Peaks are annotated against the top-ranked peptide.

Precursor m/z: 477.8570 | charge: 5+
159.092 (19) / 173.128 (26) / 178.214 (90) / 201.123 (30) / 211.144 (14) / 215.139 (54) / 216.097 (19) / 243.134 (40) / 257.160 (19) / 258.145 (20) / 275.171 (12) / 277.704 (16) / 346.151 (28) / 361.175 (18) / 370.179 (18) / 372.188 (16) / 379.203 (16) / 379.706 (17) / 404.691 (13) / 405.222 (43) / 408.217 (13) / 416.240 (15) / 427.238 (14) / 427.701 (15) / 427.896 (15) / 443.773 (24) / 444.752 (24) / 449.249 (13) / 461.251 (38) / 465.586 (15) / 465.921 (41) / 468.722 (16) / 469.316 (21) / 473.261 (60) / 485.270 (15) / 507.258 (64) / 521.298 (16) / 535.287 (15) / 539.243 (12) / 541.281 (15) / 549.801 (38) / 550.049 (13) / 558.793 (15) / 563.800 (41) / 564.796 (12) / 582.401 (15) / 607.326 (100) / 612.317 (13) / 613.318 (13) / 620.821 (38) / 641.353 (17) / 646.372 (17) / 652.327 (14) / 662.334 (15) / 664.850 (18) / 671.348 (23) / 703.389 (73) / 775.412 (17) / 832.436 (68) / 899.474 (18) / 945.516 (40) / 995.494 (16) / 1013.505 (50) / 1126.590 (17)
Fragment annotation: 275.171 (y2); 461.251 (y3); 703.389 (y4); 832.436 (y5); 945.516 (y6); 473.261 (y6^2); 243.134 (b2); 485.270 (b3); 1013.505 (b7); 507.258 (b7^2); 1126.590 (b8); 563.800 (b8^2); 620.821 (b9^2); 671.348 (b10^2); 257.160 (y2-H2O); 258.145 (y2-NH3); 995.494 (b7-H2O); 662.334 (b10-H2O^2); 215.139 (a2); 173.128 (internal TV-CO); 201.123 (internal TV); 216.097 (internal NT); 372.188 (internal EK(+114.04)); 159.092 (immonium W)
Suggested sequence: LEK(+114.04)HYLDINTVLEK(+114.04)WQK (prob. 0.55)
Measured neutral mass: 2384.249 Da

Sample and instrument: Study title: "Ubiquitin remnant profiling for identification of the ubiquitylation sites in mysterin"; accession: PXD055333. The sample was obtained from Homo sapiens. Experimental condition: strain: HEK293T; material: cells; genotype: mysterin wild type overexpression; extract: K-ε-GG ubiquitin remnant peptide enrichment. Protein cleavage by trypsin. Run on Orbitrap Fusion Lumos, fragmented with HCD.